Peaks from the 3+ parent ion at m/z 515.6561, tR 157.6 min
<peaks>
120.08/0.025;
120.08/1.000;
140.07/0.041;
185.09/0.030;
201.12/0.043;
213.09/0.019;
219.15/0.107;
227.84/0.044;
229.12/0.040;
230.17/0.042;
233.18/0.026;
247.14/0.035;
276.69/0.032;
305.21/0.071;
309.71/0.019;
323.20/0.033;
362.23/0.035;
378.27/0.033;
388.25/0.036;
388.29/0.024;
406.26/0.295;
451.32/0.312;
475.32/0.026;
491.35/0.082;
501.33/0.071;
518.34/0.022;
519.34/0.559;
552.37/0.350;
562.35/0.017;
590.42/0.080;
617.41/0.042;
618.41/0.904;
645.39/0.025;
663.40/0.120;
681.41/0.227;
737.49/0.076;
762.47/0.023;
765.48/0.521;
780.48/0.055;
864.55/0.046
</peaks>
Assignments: y1 +K(+304.21) = 451.32, y2 +T = 552.37, y2^2 = 276.69, y3 +E = 681.41, y4 +V = 780.48, b1 +(+304.21)-T = 406.26, b2 +I = 519.34, b3 +V = 618.41, b4 +F = 765.48, b5 +V = 864.55, y3-18 = 663.40, y4-18 = 762.47, b2-18 = 501.33, a1 = 378.27, a2 = 491.35, a3 = 590.42, a4 = 737.49, int. VE-28 = 201.12, int. VF-28 = 219.15, int. VE = 229.12, int. VF = 247.14, immonium F = 120.08, tag ion = 305.21
ID: (+304.21)-TIVFVETK(+304.21) - moderate, 65% / (+304.21)-TLVFVETK(+304.21) - very weak, 35%
These differ only by I and L, which have the same mass.

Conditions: The sample analysed here came from Homo sapiens. Experimental condition: method: TMTpro 18-plex, Orbitrap HCD MS2. enzyme=trypsin. The fragmentation method was HCD.